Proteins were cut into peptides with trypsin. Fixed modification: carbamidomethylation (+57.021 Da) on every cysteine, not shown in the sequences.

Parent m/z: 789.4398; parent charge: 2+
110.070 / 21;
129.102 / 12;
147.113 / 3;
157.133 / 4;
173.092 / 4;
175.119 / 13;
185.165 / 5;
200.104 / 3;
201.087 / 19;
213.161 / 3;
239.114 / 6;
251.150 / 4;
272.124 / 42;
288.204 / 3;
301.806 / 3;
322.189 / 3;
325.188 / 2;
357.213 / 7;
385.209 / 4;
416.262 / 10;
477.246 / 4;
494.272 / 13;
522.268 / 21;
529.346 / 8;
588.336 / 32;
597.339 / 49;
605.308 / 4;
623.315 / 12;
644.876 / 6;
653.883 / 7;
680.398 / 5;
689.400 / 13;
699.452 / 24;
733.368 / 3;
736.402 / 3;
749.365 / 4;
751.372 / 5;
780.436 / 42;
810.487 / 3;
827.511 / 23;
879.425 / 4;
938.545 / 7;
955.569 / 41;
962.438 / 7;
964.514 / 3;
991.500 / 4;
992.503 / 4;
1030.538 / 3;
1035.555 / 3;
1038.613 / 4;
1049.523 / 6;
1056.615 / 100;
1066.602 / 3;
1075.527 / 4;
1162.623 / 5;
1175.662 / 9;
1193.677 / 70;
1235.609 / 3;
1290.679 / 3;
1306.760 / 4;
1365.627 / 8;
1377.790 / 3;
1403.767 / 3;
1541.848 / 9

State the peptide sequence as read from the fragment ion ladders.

The precursor at m/z 789.4398 with charge 2+ has a neutral mass of 1576.865 Da.

y ladder as read from the C-terminus, with water plus a proton (19.018) as the base:
y1 175.119: +156.101 = R
y2 288.204: +113.085 = L/I
y(n) 416.262: +128.058 = a gap (could be Q, or A + G, in either order)
y(n) 529.346: +113.084 = L/I
y(n) 699.452: +170.106 = a gap (could be A + V, or G + L/I, in either order)
y(n) 827.511: +128.059 = Q
y(n) 955.569: +128.058 = Q
y(n) 1056.615: +101.046 = T
y(n) 1193.677: +137.062 = H
y(n) 1306.760: +113.083 = L/I
y(n) 1377.790: +71.030 = A
Last y -> MH+ (whole peptide): 200.08 = a gap (could be A + E, in either order)

Reading from the N-terminal end, the b series starts at a proton (1.007):
b2 201.087: +200.080 = a gap (could be A + E, in either order)
b3 272.124: +71.037 = A
b4 385.209: +113.085 = L/I
b5 522.268: +137.059 = H
b6 623.315: +101.047 = T
b7 751.372: +128.057 = Q
b8 879.425: +128.053 = Q
b(n) 1162.623: +283.198 = a gap that this step does not resolve
b(n) 1290.679: +128.056 = a gap (could be Q, or A + G, in either order)
b(n) 1403.767: +113.088 = L/I
Taking water and the last b ion from MH+ leaves 156.09 = R

Combined: <200.080>ALHTQQ<170.106>L<128.056>LR. These steps give only the mass of each gap. Each L may be isoleucine.

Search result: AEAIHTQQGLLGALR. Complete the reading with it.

Gap 200.080 -> AE (200.080)
Gap 170.106 -> GL (170.106)
Gap 128.056 -> GA (128.059)
Calculated mass 1576.869 Da; observed 1576.865 Da.

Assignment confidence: high
Matched peaks: {"imm H": 110.070, "a(2)": 173.092, "y(1)": 175.119, "b(2)": 201.087, "int HT": 239.114, "int IH": 251.150, "b(3)": 272.124, "y(2)": 288.204, "int AIH": 322.189, "a(4)": 357.213, "b(4)": 385.209, "y(4)": 416.262, "a(5)": 494.272, "b(5)": 522.268, "y(5)": 529.346, "y(11)-H2O^2+": 588.336, "y(11)^2+": 597.339, "b(6)-H2O": 605.308, "b(6)": 623.315, "y(12)-H2O^2+": 644.876, "y(12)^2+": 653.883, "y(13)-H2O^2+": 680.398, "y(13)^2+": 689.400, "y(7)": 699.452, "b(7)-H2O": 733.368, "b(7)": 751.372, "precursor-H2O^2+": 780.436, "y(8)-NH3": 810.487, "y(8)": 827.511, "b(8)": 879.425, "y(9)-NH3": 938.545, "y(9)": 955.569, "y(10)-H2O": 1038.613, "y(10)": 1056.615, "b(11)": 1162.623, "y(11)-H2O": 1175.662, "y(11)": 1193.677, "b(13)": 1290.679, "y(12)": 1306.760, "y(13)": 1377.790, "b(14)": 1403.767}